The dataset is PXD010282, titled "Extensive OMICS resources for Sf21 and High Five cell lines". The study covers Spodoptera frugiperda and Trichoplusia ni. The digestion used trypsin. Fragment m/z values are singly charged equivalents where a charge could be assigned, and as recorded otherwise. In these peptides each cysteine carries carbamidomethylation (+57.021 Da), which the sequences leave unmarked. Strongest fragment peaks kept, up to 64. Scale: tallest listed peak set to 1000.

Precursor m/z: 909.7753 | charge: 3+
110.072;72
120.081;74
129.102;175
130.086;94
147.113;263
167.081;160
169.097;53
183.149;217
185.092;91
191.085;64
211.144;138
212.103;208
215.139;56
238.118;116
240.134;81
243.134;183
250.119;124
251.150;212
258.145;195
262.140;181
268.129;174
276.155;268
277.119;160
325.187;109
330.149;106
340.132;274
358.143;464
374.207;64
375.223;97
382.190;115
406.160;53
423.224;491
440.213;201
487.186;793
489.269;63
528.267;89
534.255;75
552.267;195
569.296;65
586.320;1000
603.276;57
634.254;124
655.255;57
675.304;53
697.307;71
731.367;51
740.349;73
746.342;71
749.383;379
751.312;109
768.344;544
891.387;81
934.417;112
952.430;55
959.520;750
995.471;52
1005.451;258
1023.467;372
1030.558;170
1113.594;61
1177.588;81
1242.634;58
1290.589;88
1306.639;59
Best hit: LHMNSNAPSAPSTLEM[+15.9949]APIYPNIDK
Assignment confidence: 0.99
Calculated monoisotopic mass: 2726.3044 Da | Mass error: -0.1 ppm | Explained intensity: 68% | Cleavages seen: 16 of 24 | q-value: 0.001
Identified fragments: {"imm H": 110.072, "y1-H2O": 129.102, "y1-NH3": 130.086, "y1": 147.113, "internal PS-H2O": 167.081, "internal AP": 169.097, "internal PI-CO": 183.149, "internal PS": 185.092, "internal PI": 211.144, "internal PN": 212.103, "internal TL": 215.139, "internal LE": 243.134, "b2": 251.150, "y2": 262.140, "internal PNI": 325.187, "internal PIY": 374.207, "y3": 375.223, "b3": 382.190, "y7-NH3^2": 423.224, "internal PNID": 440.213, "y4": 489.269, "internal PSTLE": 528.267, "y5-NH3": 569.296, "y5": 586.320, "internal PSTLEM[+15.9949]": 675.304, "b6": 697.307, "y6-H2O": 731.367, "a7": 740.349, "y6": 749.383, "b7-NH3": 751.312, "b7": 768.344, "b9-H2O": 934.417, "b9": 952.430, "y8": 959.520, "a10": 995.471, "b10-H2O": 1005.451, "b10": 1023.467, "y9": 1030.558, "y10-CH4SO": 1113.594, "y10": 1177.588, "y11-CH4SO": 1242.634, "b13-H2O": 1290.589, "y11": 1306.639}